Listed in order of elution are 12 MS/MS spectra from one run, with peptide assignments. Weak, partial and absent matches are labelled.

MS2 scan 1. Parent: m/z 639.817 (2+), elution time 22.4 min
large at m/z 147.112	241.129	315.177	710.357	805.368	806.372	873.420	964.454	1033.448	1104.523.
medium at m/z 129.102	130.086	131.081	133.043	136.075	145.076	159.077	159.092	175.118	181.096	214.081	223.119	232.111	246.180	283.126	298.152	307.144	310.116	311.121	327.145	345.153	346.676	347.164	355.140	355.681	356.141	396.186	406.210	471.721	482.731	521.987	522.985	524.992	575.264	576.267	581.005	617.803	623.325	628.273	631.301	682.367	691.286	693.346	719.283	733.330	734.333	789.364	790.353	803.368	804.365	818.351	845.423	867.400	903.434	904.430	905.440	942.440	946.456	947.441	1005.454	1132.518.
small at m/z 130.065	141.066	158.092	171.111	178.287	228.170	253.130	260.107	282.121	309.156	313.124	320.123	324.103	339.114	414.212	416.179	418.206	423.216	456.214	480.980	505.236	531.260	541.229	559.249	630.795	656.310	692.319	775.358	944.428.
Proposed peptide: (cam)-TRPPNSYC(cam)VK
P(correct): 0.90
Could also be: none
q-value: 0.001 | Measured neutral mass: 1277.619 Da
Fragment annotation:
y1-H2O 129.10
y1-NH3 130.09
a1 131.08
immonium C(cam) 133.04
immonium Y 136.08
y1 147.11
b1 159.08
y2-H2O 228.17
y2 246.18
b2-NH3 298.15
int. PPN 309.16
b2 315.18
b6-H2O(2+) 346.68
b6(2+) 355.68
int. PPNS 396.19
y3 406.21
y8(2+) 482.73
int. PPNSY 559.25
b5 623.33
precursor-NH3(2+) 631.30
y5 656.31
b6 710.36
int. PPNSYC(cam) 719.28
a7 845.42
y7 867.40
b7 873.42
y8 964.45
a8 1005.45
b8 1033.45
a9 1104.52
b9 1132.52

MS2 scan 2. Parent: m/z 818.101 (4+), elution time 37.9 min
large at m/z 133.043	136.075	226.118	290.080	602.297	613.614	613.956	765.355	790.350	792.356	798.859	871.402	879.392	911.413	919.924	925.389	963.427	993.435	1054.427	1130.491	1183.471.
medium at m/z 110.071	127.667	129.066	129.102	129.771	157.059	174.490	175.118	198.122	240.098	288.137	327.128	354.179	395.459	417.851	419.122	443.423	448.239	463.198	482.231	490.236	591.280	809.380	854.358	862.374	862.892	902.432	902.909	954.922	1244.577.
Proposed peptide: KPDNFYC(cam)EEC(cam)SPQQQNLHNSNSTSNNR isolated at M+1
P(correct): 0.99
Could also be: none
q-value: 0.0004 | Measured neutral mass: 3268.375 Da (M+1 peak)
Fragment annotation:
immonium H 110.07
immonium C(cam) 133.04
immonium Y 136.08
y1 175.12
int. PQ-CO 198.12
int. PQ 226.12
int. C(cam)E 290.08
int. PDN 327.13
int. PQQ 354.18
int. C(cam)EE 419.12
b7(2+) 463.20
y4 490.24
y5 591.28
b5 602.30
y16(3+) 613.61
b6 765.36
y7 792.36
y14-NH3(2+) 798.86
y8-NH3 862.37
y15-NH3(2+) 862.89
y15(2+) 871.40
y8 879.39
y16-NH3(2+) 911.41
y16(2+) 919.92
b7 925.39
y17-NH3(2+) 954.92
y9 993.44
b8 1054.43
y10 1130.49
b9 1183.47

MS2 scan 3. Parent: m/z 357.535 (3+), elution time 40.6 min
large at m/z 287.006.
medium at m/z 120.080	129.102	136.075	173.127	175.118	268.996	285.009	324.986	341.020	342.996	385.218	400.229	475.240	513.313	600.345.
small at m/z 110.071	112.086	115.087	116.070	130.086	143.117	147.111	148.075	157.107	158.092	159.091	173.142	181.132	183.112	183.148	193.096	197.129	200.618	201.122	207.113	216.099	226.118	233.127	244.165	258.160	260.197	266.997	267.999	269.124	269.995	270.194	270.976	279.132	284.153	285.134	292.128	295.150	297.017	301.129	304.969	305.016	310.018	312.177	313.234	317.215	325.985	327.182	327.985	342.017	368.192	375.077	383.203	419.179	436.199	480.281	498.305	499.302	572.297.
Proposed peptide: RLDIPYHR isolated at M+1
P(correct): 0.99
Could also be: none
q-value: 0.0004 | Measured neutral mass: 1069.583 Da (M+1 peak)
Fragment annotation:
immonium H 110.07
immonium R-NH3 112.09
immonium Y 136.08
y1-H2O 157.11
y1-NH3 158.09
y1 175.12
b2 270.19
y2-NH3 295.15
y2 312.18
b3-NH3 368.19
b3 385.22
y3 475.24
b4 498.31
y4 572.30

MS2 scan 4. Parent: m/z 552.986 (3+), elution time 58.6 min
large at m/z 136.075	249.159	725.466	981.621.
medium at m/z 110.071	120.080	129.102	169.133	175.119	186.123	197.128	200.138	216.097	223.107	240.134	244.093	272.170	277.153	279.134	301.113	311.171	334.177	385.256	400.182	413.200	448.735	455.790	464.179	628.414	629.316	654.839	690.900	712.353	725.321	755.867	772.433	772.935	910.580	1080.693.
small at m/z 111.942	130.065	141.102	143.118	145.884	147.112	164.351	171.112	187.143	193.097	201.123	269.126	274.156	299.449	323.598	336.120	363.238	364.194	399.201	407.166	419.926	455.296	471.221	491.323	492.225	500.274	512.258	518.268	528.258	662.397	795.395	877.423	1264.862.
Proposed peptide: IYGDQVAK(cam)PGAIIVR
P(correct): 0.90
Could also be: none
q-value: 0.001 | Measured neutral mass: 1655.936 Da
Fragment annotation:
immonium Y 136.08
int. VA-CO 143.12
int. VA 171.11
y1 175.12
int. DQ-CO 216.10
int. DQ 244.09
a2 249.16
b2 277.15
int. GDQ 301.11
b3 334.18
int. YGD 336.12
y7(2+) 363.24
int. GDQV 400.18
y8(2+) 455.79
int. YGDQ 464.18
y9(2+) 491.32
y6 628.41
y12(2+) 662.40
y13(2+) 690.90
y7 725.47
y14(2+) 772.43
y14(2+)+i 772.94
y8 910.58
y9 981.62
y10 1080.69

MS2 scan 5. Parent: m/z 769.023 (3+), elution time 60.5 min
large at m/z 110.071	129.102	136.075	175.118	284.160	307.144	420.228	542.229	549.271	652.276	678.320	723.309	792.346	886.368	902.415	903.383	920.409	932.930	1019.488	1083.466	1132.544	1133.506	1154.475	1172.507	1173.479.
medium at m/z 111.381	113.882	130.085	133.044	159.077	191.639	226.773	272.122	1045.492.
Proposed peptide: ADEAQHAYQSALVQNEELC(cam)K isolated at M+1
P(correct): 0.99
Could also be: none
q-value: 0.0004 | Measured neutral mass: 2304.047 Da (M+1 peak)
Fragment annotation:
immonium H 110.07
y1-H2O 129.10
y1-NH3 130.09
immonium C(cam) 133.04
immonium Y 136.08
a2 159.08
y2 307.14
y3 420.23
b10-H2O(2+) 542.23
y4 549.27
b6 652.28
y5 678.32
b7 723.31
y6 792.35
b8 886.37
y7-H2O 902.42
y7-NH3 903.38
y7 920.41
y8 1019.49
b10-H2O 1083.47
y9 1132.54
b11-H2O 1154.48
b11 1172.51

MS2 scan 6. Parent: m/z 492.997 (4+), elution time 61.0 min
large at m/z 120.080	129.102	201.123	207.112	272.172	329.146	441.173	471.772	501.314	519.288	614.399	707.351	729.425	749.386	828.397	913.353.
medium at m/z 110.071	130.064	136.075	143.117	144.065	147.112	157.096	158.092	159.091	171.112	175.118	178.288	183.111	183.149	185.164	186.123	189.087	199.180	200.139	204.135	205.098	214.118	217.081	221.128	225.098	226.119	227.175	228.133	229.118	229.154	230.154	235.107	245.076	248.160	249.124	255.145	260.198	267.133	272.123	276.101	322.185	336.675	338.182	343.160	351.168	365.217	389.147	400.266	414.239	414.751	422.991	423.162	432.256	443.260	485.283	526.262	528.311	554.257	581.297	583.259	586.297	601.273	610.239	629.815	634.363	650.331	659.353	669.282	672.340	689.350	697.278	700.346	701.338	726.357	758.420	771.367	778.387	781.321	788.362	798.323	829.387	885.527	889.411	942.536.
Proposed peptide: DTSHIDEDLGGVDITKPR isolated at M+1
P(correct): 0.99
Could also be: none
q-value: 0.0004 | Measured neutral mass: 1967.959 Da (M+1 peak)
Fragment annotation:
immonium H 110.07
y1-NH3 158.09
y1 175.12
a2 189.09
int. GGV 214.12
b2 217.08
int. LGG 228.13
y2-NH3 255.15
int. GVD 272.12
y2 272.17
int. GGVD 329.15
int. SHI 338.18
int. DLGG 343.16
y6(2+) 365.22
y3 400.27
y7(2+) 414.75
b4-H2O 423.16
b4 441.17
y8(2+) 443.26
y9(2+) 471.77
y4 501.31
a5 526.26
y10(2+) 528.31
b5 554.26
y5 614.40
b6 669.28
y6 729.43
b7 798.32
b8 913.35
y9 942.54

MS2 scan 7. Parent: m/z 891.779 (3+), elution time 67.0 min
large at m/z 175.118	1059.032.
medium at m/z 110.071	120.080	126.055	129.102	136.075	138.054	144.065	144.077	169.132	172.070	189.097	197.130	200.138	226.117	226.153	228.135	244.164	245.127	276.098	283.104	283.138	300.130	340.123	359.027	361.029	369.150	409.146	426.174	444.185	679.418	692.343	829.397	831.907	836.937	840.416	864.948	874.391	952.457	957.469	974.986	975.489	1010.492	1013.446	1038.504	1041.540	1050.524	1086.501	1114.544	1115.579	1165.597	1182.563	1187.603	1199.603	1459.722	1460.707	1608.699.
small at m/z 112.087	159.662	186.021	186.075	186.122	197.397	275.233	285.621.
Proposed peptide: (cam)-NQGSLPAGYGGNVGFRPGQGGNSGVLR
P(correct): 0.30
Could also be: none
Measured neutral mass: 2672.315 Da
Fragment annotation:
immonium R-NH3 112.09
immonium F 120.08
immonium Y 136.08
a1 144.08
b1 172.07
y1 175.12
int. PAG 226.12
b2-NH3 283.10
int. PGQ 283.14
b2 300.13
b3-NH3 340.12
b4-H2O 426.17
b4 444.19
y18(2+) 864.95
y20(2+) 974.99
y21(2+) 1010.49
y11 1041.54
y22-NH3(2+) 1050.52
y22(2+) 1059.03
y23(2+) 1115.58
y25(2+) 1187.60

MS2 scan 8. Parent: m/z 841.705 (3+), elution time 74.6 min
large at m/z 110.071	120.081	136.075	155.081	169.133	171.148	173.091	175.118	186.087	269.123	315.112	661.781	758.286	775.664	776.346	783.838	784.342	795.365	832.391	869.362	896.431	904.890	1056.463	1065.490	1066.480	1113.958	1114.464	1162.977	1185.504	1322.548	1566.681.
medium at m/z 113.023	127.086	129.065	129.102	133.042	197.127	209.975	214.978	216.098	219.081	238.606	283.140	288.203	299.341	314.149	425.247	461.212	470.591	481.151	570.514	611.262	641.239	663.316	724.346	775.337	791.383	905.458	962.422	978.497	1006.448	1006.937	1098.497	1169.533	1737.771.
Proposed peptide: VVPGC(cam)SNAGNPFHEC(cam)TAIC(cam)FER isolated at M+1
P(correct): 0.85
Could also be: VVPGC(cam)SN(deam)AGNPFHEC(cam)TAIC(cam)FER [0.15]
The 1 Da shift has two readings: isotope or deamidation.
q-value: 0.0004 | Measured neutral mass: 2522.093 Da (M+1 peak)
Fragment annotation (first sequence):
immonium H 110.07
immonium F 120.08
immonium C(cam) 133.04
a2 171.15
y1 175.12
int. GNP 269.12
int. PGC(cam) 315.11
y4 611.26
y10(2+) 661.78
y5 724.35
y12-NH3(2+) 775.34
y12(2+) 783.84
y12(2+)+i 784.34
y14(2+) 869.36
y7 896.43
y15(2+) 904.89
y8 1056.46
y19(2+) 1113.96
y19(2+)+i 1114.46
y9 1185.50
y10 1322.55
y12 1566.68
y14 1737.77

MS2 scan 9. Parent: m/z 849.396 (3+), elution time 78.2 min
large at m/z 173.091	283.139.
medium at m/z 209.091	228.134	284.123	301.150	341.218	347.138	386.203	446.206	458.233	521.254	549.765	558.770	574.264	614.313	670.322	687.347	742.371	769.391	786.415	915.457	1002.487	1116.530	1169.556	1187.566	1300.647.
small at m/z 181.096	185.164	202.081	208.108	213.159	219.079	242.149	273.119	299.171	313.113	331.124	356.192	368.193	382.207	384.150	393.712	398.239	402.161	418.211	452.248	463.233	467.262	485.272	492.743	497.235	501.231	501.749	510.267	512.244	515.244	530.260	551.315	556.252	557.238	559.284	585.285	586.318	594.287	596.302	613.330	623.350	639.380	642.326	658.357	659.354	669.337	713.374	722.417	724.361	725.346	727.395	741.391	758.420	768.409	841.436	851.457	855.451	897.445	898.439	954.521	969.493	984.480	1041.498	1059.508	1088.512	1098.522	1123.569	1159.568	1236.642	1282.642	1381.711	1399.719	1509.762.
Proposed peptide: REVIWGM(ox)NGGQTTEQGDC(cam)SKFK isolated at M+2
P(correct): 0.40
Could also be: none
Measured neutral mass: 2545.166 Da (M+2 peak)
Fragment annotation:
b3-NH3 368.19
b8-H2O(2+) 492.74
b8(2+) 501.75
b9-H2O(2+) 521.25
b9(2+) 530.26
b10-H2O(2+) 549.77
b10(2+) 558.77
y5 669.34
b8-H2O 984.48
b8 1002.49
b9-H2O 1041.50
b9 1059.51
b10-H2O 1098.52
b10 1116.53

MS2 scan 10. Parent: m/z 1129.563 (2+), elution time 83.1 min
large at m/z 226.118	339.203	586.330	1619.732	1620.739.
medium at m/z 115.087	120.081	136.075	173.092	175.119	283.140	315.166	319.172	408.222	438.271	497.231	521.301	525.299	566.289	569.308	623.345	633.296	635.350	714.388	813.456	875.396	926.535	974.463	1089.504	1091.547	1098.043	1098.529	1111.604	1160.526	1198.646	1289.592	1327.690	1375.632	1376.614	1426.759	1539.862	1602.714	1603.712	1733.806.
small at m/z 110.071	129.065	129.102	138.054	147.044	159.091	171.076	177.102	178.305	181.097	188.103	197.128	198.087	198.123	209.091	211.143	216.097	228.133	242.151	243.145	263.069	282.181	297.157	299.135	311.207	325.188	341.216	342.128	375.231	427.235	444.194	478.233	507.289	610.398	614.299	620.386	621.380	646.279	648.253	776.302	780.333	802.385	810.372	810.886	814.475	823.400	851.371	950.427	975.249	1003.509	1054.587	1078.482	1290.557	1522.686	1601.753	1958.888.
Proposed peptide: VSLPQIPFSQADVNQGGAESGR isolated at M+1
P(correct): 0.99
Could also be: none
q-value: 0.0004 | Taxon: Arabidopsis thaliana | Measured neutral mass: 2257.111 Da (M+1 peak)
Fragment annotation:
immonium F 120.08
y1 175.12
b3-H2O 282.18
y3 319.17
int. LPQ 339.20
b5-H2O 507.29
b5 525.30
y7 633.30
int. PFSQAD 646.28
y16(2+) 810.37
y9 875.40
y10 974.46
y12 1160.53
y15 1522.69
y16-NH3 1602.71
y16-NH3+i 1603.71
y16 1619.73
y16+i 1620.74

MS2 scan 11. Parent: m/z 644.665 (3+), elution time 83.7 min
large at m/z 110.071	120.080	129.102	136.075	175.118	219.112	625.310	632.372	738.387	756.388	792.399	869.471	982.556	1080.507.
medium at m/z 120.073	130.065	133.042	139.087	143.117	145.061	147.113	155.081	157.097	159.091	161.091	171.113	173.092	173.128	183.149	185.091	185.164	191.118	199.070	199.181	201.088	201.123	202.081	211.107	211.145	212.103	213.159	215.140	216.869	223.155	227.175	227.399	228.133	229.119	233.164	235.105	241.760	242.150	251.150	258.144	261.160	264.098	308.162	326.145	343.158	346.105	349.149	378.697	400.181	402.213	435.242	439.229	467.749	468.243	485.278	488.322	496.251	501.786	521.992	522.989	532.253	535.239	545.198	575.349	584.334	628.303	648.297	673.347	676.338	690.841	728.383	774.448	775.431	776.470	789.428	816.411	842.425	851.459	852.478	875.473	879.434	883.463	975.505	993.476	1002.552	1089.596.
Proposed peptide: TSHLWILSGGSC(cam)GSSLIR isolated at M+1
P(correct): 0.99
Could also be: none
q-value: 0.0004 | Taxon: Arabidopsis thaliana | Measured neutral mass: 1930.973 Da (M+1 peak)
Fragment annotation:
immonium H 110.07
immonium C(cam) 133.04
immonium W 159.09
a2 161.09
y1 175.12
int. SGG 202.08
int. LSG 258.14
b3 326.15
b4 439.23
y4 488.32
y5 575.35
b5 625.31
y6 632.37
b6 738.39
y7 792.40
y8 879.43
y10 993.48
y11 1080.51

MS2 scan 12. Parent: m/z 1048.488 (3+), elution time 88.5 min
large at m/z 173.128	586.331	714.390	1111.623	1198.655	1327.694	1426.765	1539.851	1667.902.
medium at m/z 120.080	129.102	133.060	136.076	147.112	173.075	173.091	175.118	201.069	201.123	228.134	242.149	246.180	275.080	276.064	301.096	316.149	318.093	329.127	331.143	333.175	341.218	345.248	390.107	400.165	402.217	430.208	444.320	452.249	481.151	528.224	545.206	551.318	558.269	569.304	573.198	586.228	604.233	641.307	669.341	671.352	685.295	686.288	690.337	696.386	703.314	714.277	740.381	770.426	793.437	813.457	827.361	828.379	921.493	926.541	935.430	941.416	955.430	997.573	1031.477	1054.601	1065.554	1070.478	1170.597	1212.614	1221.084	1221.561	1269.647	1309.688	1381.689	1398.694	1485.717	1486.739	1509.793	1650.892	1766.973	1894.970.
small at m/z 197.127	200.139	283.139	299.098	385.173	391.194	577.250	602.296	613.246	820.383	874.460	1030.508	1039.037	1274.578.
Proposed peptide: SLDC(cam)NLTSLC(cam)DHIQSEGFGSGAFSDVVVK isolated at M+1
P(correct): 0.90
Could also be: SLDC(cam)NLTSLC(cam)DHIQ(deam)SEGFGSGAFSDVVVK [0.05]
The 1 Da shift has two readings: isotope or deamidation.
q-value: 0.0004 | Measured neutral mass: 3142.442 Da (M+1 peak)
Fragment annotation (first sequence):
immonium F 120.08
y1-H2O 129.10
y1 147.11
y3(2+) 173.13
b2 201.12
y2 246.18
b3 316.15
y3 345.25
y4 444.32
y9-H2O(2+) 452.25
b5-NH3 573.20
b6-H2O 685.30
y7 793.44
y9 921.49
y11 1065.55
y12 1212.61
y13 1269.65
y14 1398.69
y15 1485.72

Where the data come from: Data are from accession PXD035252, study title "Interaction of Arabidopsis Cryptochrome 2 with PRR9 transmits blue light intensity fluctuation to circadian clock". The sample was taken from Arabidopsis thaliana. Conditions of this sample: genotype: PRR9:PRR9-GFP transgenic; material: seedlings; treatment: blue light 40 µmol m-2 s-1; time: 5 h blue light from ZT0 (ZT5); medium: MS medium with 3% sucrose; extract: GFP-Trap immunoprecipitation of PRR9-GFP, on-bead trypsin digest. The peptides come from proteins digested with trypsin. Instrument and fragmentation method: Orbitrap Fusion Lumos, HCD.